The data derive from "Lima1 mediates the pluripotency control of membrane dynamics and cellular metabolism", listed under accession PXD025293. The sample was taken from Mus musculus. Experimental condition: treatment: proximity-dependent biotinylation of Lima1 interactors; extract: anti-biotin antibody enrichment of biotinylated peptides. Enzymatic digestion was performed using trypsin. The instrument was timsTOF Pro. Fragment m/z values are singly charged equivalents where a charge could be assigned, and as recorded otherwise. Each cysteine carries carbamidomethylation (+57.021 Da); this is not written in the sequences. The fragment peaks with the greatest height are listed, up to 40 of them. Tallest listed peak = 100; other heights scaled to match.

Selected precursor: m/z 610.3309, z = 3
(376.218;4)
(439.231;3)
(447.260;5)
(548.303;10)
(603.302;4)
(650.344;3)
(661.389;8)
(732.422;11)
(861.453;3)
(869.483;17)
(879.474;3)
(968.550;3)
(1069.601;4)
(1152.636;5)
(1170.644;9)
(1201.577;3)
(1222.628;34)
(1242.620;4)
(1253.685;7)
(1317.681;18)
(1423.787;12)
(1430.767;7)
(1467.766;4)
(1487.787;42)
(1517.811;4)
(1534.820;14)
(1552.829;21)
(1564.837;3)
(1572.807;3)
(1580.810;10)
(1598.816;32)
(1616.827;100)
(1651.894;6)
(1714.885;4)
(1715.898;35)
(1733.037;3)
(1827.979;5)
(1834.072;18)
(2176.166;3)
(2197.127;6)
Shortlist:
1) IVEGLM(ox)TTVHAITATQK - 99%
Modifications: oxidation on M6
Chemical formula: C79H137N21O26S
Monoisotopic mass: 1827.9764 Da
Precursor error: -3.0 ppm
Matched intensity: 74%
Cleavages seen: 14 of 16
Measured neutral mass: 1827.971 Da
Order not fixed by the main ion series: T15-K17
Peak assignments: 376.218 y3, 439.231 internal TTVH, 447.260 y4, 548.303 y5, 650.344 y12-18^2, 661.389 y6, 732.422 y7, 869.483 y8, 968.550 y9, 1069.601 y10, 1152.636 y11-18, 1170.644 y11, 1253.685 y12-64, 1317.681 y12, 1423.787 y14-64, 1430.767 y13, 1487.787 y14, 1552.829 y15-64, 1598.816 y15-18, 1616.827 y15, 1651.894 y16-64, 1715.898 y16